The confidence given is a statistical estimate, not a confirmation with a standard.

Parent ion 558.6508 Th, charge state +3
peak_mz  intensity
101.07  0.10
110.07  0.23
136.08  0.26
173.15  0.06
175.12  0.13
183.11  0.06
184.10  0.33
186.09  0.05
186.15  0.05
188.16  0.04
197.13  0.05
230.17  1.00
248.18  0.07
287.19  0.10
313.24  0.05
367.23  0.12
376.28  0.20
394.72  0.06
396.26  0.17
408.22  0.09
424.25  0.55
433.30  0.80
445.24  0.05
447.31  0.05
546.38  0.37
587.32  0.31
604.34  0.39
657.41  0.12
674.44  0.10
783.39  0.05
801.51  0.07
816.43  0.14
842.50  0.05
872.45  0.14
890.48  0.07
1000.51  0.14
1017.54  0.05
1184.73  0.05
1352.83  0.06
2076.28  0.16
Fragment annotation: y1 = 376.28, y2 = 433.30, y3 = 546.38, y4 = 674.44, b1 = 287.19, b2 = 424.25, b3 = 587.32, b4^2+ = 408.22, b5 = 872.45, b6 = 1000.51, y4-NH3 = 657.41, y6-NH3 = 842.50, a2 = 396.26, int GQ = 186.09, imm(Q) = 101.07, imm(H) = 110.07, imm(Y) = 136.08, tag ion = 230.17
Proposed peptide: [TMT6plex]-GHYK[Succinyl]GQQIGK[TMT6plex] (90%)
Mods: a TMT 6/10/11-plex tag on the N-terminus, succinylation on K4 and a TMT 6/10/11-plex tag on K10 | Mass error: +0.2 ppm | Matched intensity: 69% | Backbone bonds with an ion: 9 of 9 | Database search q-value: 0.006 | Order taken from the database: none

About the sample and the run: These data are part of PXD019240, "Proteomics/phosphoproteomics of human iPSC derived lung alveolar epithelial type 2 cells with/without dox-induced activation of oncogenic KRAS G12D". Sample source (organism): Homo sapiens. Conditions of this sample: strain: iPSC line with NKX2-1 GFP and SFTPC tdTomato reporters; material: iPSC-derived alveolar epithelial type 2 cells; genotype: doxycycline-inducible KRAS G12D in AAVS1; extract: whole proteome; tmt mix: doxycycline vs vehicle. The digestion used trypsin. The spectra were recorded on Q Exactive HF-X. Fragment m/z values are singly charged equivalents where a charge could be assigned, and as recorded otherwise.